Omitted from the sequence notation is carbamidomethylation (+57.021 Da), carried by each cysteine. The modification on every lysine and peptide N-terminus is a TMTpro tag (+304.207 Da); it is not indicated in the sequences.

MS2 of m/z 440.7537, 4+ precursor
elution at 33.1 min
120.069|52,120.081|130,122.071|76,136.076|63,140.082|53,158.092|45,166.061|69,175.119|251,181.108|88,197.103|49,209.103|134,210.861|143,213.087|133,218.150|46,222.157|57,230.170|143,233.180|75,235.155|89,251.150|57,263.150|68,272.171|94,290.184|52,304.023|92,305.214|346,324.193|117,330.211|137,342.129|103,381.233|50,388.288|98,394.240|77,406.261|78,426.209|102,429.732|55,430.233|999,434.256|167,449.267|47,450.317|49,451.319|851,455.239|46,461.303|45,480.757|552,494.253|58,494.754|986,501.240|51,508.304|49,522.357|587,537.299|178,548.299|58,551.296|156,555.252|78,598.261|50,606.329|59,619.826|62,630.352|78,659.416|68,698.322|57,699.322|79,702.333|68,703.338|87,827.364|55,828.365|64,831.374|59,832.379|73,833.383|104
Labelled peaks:
- 181.108: int(HA-CO)
- 209.103: int(HA)
- 213.087: int(PD)
- 251.150: int(IH)
- 305.214: cleaved tag
- 324.193: b3++
- 330.211: y3++
- 342.129: int(PDE)
- 406.261: a1
- 426.209: int(GRPD)
- 430.233: b5++
- 434.256: b1
- 451.319: y1
- 494.754: b6++
- 522.357: y2
- 551.296: b7++
- 619.826: b8++
- 630.352: b3-NH3
- 659.416: y3
Ranking:
* EGRPDEIHAK (prob. 99%)
PTMs: only the fixed ones | Elemental formula: C64[13C]14H128N18[15N]4O23 | Intensity explained: 57% | Bonds covered: 7 of 9 | Measured neutral mass: 1758.986 Da | Residues the ladder does not order: G2-R3, P4-D5

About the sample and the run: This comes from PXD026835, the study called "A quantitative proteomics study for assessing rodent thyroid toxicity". Biological source: Rattus norvegicus. Sample details: strain: Wistar (RjHan:WI), male; material: liver; fraction: 2. Proteins were proteolysed with trypsin. Measured on Q Exactive HF (HCD).